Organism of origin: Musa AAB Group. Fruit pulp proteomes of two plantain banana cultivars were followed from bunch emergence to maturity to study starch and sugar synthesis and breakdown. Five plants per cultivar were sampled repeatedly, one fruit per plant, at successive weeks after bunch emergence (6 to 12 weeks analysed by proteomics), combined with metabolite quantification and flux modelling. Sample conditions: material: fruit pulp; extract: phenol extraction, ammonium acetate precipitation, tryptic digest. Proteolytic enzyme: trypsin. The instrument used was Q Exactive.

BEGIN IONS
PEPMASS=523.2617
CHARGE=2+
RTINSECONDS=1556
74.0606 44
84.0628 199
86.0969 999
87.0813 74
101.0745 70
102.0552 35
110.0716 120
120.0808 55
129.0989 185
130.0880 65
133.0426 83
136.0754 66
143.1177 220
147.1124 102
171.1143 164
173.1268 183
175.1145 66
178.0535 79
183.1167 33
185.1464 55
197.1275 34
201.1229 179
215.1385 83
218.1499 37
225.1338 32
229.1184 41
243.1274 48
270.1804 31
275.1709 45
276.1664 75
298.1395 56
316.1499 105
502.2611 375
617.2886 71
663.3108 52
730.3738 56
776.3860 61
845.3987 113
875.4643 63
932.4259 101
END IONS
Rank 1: LSDLDPETR
Chance of being right: 0.99
Modifications: none; Formula: C43H72N12O18; Calculated monoisotopic mass: 1044.5088 Da; Precursor error: +0.1 ppm; Share of listed intensity explained: 53%; Bonds covered: 6 of 8; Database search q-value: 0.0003; Residues whose order the peaks leave open: P6-E7, T8-R9
Peak assignments:
mz,ion
74.0606,imm. T
86.0969,imm. L/I
102.0552,imm. E
173.1268,a2
201.1229,b2
229.1184,internal DL
276.1664,y2
298.1395,b3-H2O
316.1499,b3
502.2611,y4
617.2886,y5
730.3738,y6
845.3987,y7
932.4259,y8